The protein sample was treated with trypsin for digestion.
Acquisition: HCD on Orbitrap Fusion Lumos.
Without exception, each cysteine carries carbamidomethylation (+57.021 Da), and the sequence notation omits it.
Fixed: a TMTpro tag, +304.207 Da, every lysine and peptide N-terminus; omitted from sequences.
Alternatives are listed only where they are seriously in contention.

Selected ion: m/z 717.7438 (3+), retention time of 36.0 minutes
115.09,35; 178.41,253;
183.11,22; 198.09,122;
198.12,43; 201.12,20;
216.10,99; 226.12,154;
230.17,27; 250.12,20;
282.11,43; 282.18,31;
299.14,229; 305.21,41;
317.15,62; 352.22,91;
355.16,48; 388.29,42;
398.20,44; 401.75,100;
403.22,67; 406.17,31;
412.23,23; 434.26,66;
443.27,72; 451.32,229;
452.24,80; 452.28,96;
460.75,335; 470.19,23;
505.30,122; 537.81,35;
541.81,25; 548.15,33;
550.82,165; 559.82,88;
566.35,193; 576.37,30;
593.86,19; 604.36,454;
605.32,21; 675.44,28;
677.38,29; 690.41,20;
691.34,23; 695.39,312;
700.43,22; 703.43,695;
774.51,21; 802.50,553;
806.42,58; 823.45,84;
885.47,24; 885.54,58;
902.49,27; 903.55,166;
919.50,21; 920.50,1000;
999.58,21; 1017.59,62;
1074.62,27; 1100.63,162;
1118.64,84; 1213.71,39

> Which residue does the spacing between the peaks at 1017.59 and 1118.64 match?
The residue matching the gap of 101.05 is threonine (T), residue mass 101.05.

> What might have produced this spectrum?
EAVVVTNTIPQEDK (99%)

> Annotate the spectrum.
y1 +K: 451.32
y2 +D: 566.35
y3 +E: 695.39
y4 +Q: 823.45
y4²⁺: 412.23
y5 +P: 920.50
y5²⁺: 460.75
b1 +E: 434.26
b2 +A: 505.30
b3 +V: 604.36
b4 +V: 703.43
b5 +V: 802.50
b6 +T: 903.55
b7 +N: 1017.59
b8 +T: 1118.64
y3-H2O: 677.38
y4-NH3: 806.42
y4-H2O²⁺: 403.22
y5-H2O: 902.49
y5-NH3²⁺: 452.24
b6-H2O: 885.54
b7-H2O: 999.58
b8-H2O: 1100.63
b9-H2O: 1213.71
a3: 576.37
a4: 675.44
a5: 774.51
VT-H2O internal: 183.11
TN-H2O internal: 198.09
PQ-CO internal: 198.12
VT internal: 201.12
TN internal: 216.10
PQ internal: 226.12
TNT-H2O internal: 299.14
TNT internal: 317.15
PQE internal: 355.16
PQED internal: 470.19
whole tag: 305.21

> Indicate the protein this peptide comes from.
Ribose-phosphate pyrophosphokinase 1 (PRPS1, P60891), residues 267 to 280 (not unique: other genes encoding it, 1).